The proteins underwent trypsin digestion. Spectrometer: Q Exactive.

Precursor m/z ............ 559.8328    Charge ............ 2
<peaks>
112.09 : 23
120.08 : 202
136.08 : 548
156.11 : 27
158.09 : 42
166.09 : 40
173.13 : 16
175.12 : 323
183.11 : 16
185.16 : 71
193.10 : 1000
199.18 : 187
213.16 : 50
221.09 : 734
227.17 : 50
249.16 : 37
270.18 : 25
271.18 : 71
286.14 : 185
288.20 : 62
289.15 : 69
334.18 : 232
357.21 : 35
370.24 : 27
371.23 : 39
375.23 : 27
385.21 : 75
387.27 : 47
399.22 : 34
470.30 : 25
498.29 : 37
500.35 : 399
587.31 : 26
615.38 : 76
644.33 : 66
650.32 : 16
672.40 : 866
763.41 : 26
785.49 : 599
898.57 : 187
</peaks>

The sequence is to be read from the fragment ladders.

Charge 2+ and m/z 559.8328 put the neutral mass of the precursor at 1117.651 Da.

Beginning at water plus a proton (19.018), read the y ions from the C-terminus:
y1 175.12: +156.10 = R
y2 288.20: +113.08 = L/I
y3 387.27: +99.07 = V
y4 500.35: +113.08 = L/I
y5 615.38: +115.03 = D
y6 672.40: +57.02 = G
y7 785.49: +113.09 = L/I
y8 898.57: +113.08 = L/I
Remaining mass between the last y ion and MH+: 220.09 = a gap that could be G + Y

b series from the N-terminal end, starting value H+ (1.007):
b2 221.09: +220.08 = a gap that could be G + Y
b3 334.18: +113.09 = L/I

Sequence with mass gaps: [220.08 Da]LLGDLVLR. Leu and Ile weigh the same, so both are written L.

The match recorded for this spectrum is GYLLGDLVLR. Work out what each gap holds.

220.08 Da is GY, whose residues add up to 220.085.
Whole peptide: calculated 1117.650 Da, measured 1117.651.

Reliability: 99%
Fragment matches:
| m/z | ion |
|---|---|
| 175.12 | y1 |
| 288.20 | y2 |
| 387.27 | y3 |
| 500.35 | y4 |
| 615.38 | y5 |
| 672.40 | y6 |
| 785.49 | y7 |
| 898.57 | y8 |
| 221.09 | b2 |
| 334.18 | b3 |
| 158.09 | y1-NH3 |
| 271.18 | y2-NH3 |
| 370.24 | y3-NH3 |
| 193.10 | a2 |
| 185.16 | int. LV-CO |
| 199.18 | int. LL-CO |
| 213.16 | int. LV |
| 227.17 | int. LL |
| 286.14 | int. LGD |
| 385.21 | int. GDLV |
| 399.22 | int. LLGD |
| 112.09 | R-NH3 immonium |
| 136.08 | Y immonium |